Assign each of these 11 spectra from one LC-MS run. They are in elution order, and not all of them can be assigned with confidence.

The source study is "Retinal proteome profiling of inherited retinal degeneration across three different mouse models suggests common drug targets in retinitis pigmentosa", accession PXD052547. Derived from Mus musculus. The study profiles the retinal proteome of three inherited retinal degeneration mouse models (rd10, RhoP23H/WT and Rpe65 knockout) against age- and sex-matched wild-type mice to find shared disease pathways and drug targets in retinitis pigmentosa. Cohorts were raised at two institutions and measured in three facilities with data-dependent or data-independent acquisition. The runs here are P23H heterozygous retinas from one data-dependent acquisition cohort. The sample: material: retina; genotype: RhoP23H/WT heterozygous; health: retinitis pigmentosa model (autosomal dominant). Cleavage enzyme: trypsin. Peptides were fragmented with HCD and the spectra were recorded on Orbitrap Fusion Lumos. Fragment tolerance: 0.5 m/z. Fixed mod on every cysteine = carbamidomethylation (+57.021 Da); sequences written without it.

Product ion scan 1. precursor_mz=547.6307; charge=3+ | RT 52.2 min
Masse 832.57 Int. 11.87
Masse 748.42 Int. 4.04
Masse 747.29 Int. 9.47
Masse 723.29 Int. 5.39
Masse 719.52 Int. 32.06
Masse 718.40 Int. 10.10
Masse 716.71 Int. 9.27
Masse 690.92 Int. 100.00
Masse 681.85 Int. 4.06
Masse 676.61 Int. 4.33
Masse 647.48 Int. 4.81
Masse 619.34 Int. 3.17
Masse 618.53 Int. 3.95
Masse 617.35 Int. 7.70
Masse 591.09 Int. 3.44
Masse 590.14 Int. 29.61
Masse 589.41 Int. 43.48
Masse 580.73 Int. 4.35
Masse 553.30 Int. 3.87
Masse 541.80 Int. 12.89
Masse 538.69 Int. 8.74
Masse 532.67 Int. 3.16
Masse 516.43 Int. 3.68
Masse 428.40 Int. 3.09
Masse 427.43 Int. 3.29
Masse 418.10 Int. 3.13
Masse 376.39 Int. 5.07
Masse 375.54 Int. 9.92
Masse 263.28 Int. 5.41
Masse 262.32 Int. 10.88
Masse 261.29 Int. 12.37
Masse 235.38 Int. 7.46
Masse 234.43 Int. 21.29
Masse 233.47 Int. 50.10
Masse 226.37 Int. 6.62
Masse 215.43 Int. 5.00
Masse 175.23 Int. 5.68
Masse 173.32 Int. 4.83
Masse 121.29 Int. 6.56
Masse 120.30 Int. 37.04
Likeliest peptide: FLSDPQ(+0.98)VHTVLVER
Reliability: 50%
Runners-up: FLSDPQVHTVLVER as its M+1 isotope, probability 35%
Assignments under the best match:
immonium F	120.30
y1	175.23
a2	233.47
b2	261.29
y7^2	427.43
y4	516.43
y10^2	589.41
y11^2	647.48
y12^2	690.92
y6	716.71
y13^2	747.29

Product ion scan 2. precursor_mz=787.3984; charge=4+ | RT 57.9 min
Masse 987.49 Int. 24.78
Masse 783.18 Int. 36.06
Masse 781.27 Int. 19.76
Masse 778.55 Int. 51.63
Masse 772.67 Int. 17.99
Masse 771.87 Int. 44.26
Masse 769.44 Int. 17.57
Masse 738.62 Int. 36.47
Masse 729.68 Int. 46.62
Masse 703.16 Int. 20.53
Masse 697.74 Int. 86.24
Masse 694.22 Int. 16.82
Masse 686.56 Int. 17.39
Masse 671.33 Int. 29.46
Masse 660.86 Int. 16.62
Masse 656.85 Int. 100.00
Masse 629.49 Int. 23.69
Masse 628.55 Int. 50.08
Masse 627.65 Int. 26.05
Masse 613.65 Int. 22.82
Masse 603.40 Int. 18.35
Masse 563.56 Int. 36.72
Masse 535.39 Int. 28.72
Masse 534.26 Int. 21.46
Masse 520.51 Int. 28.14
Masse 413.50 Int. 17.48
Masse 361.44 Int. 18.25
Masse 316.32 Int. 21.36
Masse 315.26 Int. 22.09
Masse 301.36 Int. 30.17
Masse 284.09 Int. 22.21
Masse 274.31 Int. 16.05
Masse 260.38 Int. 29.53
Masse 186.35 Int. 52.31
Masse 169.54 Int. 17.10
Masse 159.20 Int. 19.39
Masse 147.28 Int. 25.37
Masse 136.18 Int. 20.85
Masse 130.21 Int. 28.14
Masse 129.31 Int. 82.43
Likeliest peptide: GKDEAMAIGGHWSPSLDGPNPEKDPSVLIK as its M+1 isotope
Reliability: 85%
Assignments:
y1-H2O	129.31
y1	147.28
immonium W	159.20
b2	186.35
y2	260.38
b3	301.36
y10^2	563.56
b12^2	627.65
b7-NH3	686.56
y13^2	697.74

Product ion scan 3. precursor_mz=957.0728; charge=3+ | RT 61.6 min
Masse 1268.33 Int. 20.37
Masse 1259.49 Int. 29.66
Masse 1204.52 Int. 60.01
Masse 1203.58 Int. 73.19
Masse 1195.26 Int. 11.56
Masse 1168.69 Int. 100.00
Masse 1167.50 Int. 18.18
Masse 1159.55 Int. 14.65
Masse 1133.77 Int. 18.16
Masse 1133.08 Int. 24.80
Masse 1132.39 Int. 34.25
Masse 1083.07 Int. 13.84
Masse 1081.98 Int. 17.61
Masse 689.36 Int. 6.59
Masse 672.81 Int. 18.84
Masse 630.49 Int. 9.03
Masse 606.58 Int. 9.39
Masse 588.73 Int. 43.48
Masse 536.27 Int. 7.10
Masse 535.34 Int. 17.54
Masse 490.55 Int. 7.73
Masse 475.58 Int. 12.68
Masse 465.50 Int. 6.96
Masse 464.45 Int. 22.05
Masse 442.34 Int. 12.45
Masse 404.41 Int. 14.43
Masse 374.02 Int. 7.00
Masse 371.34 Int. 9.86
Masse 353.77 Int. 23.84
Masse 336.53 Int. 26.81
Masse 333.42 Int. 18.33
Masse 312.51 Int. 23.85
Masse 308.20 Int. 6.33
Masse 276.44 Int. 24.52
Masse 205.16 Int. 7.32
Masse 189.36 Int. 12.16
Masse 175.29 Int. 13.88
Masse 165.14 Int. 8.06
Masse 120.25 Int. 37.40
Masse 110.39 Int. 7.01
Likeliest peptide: unassigned

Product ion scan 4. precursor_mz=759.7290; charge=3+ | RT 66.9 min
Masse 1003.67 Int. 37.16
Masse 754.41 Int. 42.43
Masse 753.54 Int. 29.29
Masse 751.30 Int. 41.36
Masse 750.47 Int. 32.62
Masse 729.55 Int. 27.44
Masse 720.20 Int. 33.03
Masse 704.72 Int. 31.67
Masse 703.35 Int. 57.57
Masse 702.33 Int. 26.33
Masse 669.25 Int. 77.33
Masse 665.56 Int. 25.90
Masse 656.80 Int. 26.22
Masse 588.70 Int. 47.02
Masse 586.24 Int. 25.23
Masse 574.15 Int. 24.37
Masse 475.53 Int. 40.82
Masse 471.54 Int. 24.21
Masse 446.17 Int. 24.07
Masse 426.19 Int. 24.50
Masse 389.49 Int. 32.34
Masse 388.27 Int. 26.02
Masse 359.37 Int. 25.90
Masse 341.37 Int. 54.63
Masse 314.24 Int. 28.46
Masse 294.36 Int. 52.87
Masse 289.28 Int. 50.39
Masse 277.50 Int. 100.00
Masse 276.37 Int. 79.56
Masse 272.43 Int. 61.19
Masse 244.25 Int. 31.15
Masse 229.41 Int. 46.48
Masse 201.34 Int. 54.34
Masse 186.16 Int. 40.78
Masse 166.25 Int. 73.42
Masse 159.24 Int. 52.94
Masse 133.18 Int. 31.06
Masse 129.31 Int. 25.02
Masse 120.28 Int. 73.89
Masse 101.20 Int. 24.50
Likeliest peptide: none found

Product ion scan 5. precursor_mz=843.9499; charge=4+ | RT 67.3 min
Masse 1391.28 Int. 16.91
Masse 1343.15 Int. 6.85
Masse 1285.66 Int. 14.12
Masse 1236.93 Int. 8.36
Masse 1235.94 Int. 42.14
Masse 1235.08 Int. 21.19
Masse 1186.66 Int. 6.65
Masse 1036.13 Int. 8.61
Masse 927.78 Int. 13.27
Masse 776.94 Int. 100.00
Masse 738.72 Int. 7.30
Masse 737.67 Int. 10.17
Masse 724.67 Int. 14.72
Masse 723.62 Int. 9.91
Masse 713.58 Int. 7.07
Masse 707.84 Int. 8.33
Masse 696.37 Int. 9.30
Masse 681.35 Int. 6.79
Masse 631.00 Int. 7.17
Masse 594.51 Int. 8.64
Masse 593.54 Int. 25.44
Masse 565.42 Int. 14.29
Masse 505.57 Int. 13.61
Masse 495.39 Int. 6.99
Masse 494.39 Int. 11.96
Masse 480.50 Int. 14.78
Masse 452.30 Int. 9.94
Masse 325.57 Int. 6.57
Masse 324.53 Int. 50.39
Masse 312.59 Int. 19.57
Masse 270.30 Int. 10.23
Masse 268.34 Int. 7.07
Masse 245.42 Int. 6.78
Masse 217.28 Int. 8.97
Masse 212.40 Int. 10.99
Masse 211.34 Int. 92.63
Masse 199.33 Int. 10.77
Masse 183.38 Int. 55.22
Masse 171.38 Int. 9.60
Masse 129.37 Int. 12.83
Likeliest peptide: LGVPLLPLTPAVYHGATEKPTEQPVEESGWR as its M+1 isotope
Reliability: 50%
Assignments:
b2	171.38
b3	270.30
b5	480.50
y4	505.57
b6	593.54
b6 isotope	594.51
y12^2	707.84
y22^2	1235.08

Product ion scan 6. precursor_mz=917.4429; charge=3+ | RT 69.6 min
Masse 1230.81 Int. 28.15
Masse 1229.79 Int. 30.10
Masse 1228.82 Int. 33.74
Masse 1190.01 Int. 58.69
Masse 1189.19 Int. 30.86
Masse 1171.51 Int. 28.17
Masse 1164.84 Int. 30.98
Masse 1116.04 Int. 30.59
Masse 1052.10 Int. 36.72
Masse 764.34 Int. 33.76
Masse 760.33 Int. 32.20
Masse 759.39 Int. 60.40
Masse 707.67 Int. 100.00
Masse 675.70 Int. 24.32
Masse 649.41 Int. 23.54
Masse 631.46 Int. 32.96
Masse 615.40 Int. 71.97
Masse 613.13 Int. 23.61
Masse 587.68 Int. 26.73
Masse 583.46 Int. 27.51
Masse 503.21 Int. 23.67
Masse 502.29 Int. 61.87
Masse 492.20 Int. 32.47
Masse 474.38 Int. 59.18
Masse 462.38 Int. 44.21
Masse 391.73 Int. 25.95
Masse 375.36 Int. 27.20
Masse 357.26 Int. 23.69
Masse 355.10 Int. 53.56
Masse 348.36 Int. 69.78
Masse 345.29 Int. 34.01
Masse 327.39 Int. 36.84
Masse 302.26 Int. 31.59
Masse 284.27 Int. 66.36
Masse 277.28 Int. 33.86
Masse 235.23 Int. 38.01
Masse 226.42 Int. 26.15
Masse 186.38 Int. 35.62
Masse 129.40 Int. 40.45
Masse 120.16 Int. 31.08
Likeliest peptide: EGDAFELTCEAIGKPQ(+0.98)PVM(+15.99)VTWVR
Reliability: 80%
Assignments:
immonium F	120.16
b3	302.26
b4-H2O	355.10
y8^2 or b5-H2O	502.29
y10^2	615.40
b6	649.41
y12^2	707.67
y13^2	764.34
y19^2	1116.04
y20^2	1190.01

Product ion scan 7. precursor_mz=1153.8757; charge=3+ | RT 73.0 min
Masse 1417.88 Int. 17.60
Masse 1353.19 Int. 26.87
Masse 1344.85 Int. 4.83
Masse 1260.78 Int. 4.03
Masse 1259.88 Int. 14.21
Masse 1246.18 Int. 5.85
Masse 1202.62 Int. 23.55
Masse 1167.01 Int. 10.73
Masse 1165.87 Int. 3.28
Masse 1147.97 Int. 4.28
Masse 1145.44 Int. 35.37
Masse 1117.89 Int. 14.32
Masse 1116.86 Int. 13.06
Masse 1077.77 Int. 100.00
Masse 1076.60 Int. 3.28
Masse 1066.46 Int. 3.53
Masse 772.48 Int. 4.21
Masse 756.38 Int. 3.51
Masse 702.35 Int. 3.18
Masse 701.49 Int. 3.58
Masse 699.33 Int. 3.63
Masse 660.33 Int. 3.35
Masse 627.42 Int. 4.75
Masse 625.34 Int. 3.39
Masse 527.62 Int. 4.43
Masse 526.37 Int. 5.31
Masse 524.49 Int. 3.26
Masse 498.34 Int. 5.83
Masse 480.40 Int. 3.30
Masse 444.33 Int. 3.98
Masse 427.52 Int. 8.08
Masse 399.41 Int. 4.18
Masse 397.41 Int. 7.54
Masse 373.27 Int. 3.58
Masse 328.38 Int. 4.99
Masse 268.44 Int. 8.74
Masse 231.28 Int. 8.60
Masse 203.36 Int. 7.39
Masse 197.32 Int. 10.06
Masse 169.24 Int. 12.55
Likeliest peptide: TEPVAEEGEDAVTMLSAPEALTEEEQEELRR as its M+1 isotope
Reliability: 45%
Runners-up: TEPVAEEGEDAVTMLSAPEALTEEEQ(+0.98)EELRR, probability 35%
Assignments under the best match:
a2	203.36
b2	231.28
b3	328.38
a4	399.41
b4 or y3-NH3	427.52
y3	444.33
b5	498.34
b6	627.42
b7	756.38
y18^2	1066.46
y19^2	1116.86
precursor-H2O^3	1147.97

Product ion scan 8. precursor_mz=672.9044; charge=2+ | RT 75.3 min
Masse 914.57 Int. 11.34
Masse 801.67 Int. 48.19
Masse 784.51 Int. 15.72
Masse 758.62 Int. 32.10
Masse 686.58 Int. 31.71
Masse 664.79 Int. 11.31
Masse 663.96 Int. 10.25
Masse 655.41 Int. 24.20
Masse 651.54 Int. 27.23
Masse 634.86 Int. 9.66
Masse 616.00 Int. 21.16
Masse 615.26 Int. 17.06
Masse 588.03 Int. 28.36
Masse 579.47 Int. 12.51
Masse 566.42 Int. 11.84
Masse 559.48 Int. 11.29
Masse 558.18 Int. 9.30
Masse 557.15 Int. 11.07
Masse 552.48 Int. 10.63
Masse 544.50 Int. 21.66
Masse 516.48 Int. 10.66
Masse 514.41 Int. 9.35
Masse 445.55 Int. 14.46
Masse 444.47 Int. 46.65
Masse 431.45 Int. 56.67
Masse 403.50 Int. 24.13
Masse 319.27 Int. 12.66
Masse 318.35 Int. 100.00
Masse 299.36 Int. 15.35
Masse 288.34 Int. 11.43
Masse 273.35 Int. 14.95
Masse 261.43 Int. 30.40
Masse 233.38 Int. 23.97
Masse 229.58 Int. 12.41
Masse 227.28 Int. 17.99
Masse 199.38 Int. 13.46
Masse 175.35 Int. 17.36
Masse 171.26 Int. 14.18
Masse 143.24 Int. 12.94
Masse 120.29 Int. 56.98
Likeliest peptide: GLFIIDAK(+43.01)GVLR
Reliability: 90%
Assignments:
immonium F	120.29
a2	143.24
b2	171.26
y1	175.35
y2	288.34
b3	318.35
a4	403.50
b4	431.45
y4	444.47
y4 isotope	445.55
y9^2	514.41
a5	516.48
b5	544.50
y10^2	588.03
precursor-H2O^2	663.96
y6	686.58
y7	801.67
y8	914.57

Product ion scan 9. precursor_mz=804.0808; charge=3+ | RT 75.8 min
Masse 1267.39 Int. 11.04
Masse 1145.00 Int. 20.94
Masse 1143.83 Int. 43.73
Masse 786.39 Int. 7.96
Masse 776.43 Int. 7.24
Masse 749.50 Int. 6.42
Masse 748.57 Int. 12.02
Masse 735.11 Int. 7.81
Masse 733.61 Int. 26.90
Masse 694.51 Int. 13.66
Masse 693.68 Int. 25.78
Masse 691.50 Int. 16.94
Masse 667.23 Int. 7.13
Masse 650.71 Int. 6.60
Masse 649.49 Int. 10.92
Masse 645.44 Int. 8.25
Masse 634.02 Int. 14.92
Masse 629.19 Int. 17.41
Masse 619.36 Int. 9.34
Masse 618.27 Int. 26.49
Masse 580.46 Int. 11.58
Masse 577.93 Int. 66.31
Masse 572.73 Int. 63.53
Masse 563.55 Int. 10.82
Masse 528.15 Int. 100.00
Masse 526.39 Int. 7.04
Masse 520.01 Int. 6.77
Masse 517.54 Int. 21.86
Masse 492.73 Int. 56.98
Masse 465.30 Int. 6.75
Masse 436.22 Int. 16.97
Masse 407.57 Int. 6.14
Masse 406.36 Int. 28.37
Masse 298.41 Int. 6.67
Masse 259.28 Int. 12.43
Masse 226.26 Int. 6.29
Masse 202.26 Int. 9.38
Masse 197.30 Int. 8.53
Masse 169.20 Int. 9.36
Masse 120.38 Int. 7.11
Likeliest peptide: NSGM(+15.99)PPGAAAIAVLPVTLDTPMNR as its M+1 isotope
Reliability: 55%
Runners-up: N(+0.98)SGM(+15.99)PPGAAAIAVLPVTLDTPMNR, probability 10%
Assignments under the best match:
b2	202.26
b3	259.28
b4	406.36
b11^2	492.73
y4	517.54
b12^2	528.15
y10^2	572.73
y5	618.27
y5 isotope	619.36
y11^2	629.19
b14^2	634.02
y6	733.61
y10	1143.83
y10 isotope	1145.00

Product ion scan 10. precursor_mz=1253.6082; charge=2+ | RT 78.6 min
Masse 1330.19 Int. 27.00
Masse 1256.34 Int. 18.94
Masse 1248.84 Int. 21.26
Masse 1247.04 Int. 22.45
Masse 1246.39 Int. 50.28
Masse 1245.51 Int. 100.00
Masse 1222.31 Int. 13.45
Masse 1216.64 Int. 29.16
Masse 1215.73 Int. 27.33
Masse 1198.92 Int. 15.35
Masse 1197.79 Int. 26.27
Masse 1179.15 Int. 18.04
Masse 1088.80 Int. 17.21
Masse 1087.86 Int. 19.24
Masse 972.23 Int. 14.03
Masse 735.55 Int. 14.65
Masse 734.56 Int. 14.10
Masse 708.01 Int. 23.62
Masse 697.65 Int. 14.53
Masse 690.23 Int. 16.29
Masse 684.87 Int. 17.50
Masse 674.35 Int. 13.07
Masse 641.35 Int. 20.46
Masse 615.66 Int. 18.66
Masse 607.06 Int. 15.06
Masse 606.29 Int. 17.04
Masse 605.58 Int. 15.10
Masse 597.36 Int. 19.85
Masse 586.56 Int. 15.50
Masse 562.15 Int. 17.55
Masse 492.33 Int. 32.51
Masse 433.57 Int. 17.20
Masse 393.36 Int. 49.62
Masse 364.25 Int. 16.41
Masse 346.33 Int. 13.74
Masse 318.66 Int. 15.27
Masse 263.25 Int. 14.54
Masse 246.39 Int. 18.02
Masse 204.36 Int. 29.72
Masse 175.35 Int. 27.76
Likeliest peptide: DFTSEQIDEILQN(+0.98)HTEIVFAR
Reliability: 85%
Runners-up: DFTSEQIDEILQ(+0.98)NHTEIVFAR, probability 10%
Assignments under the best match:
y1	175.35
y2	246.39
b2	263.25
b3-H2O	346.33
b3	364.25
y3	393.36
y4	492.33
b5-H2O	562.15
y5	605.58
b6-H2O	690.23
y6	734.56
y9	1087.86
y10-H2O	1197.79
y10-H2O isotope	1198.92
y10	1215.73

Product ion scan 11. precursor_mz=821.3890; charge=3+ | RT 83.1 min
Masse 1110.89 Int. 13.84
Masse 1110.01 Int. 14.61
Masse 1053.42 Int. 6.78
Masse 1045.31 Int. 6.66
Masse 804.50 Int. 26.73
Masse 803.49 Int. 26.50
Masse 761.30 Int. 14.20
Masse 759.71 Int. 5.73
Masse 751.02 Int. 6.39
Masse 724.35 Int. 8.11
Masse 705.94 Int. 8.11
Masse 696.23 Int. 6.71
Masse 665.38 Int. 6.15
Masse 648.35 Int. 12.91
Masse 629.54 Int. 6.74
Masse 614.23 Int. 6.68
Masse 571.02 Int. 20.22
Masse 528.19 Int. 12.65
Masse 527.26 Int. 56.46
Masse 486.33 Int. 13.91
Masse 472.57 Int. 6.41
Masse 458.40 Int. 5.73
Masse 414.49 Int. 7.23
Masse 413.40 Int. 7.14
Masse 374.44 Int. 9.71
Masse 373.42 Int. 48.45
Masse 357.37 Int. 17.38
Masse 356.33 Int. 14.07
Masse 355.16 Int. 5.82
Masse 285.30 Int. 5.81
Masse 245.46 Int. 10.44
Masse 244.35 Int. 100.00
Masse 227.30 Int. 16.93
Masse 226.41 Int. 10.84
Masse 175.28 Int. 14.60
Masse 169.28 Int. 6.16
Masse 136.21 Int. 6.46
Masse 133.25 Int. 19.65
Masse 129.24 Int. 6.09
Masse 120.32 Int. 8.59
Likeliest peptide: DQELYFFHELSPGSCFFLPK as its M+1 isotope
Reliability: 50%
Assignments:
immonium F	120.32
y1-H2O	129.24
immonium Y	136.21
y2-NH3 or b2-NH3	227.30
y2	244.35
b3-NH3	356.33
y3	357.37
b3	373.42
b3 isotope	374.44
a4	458.40
b4	486.33
y9^2	527.26
y13-H2O^2	751.02
y17^2	1045.31
b17^2	1053.42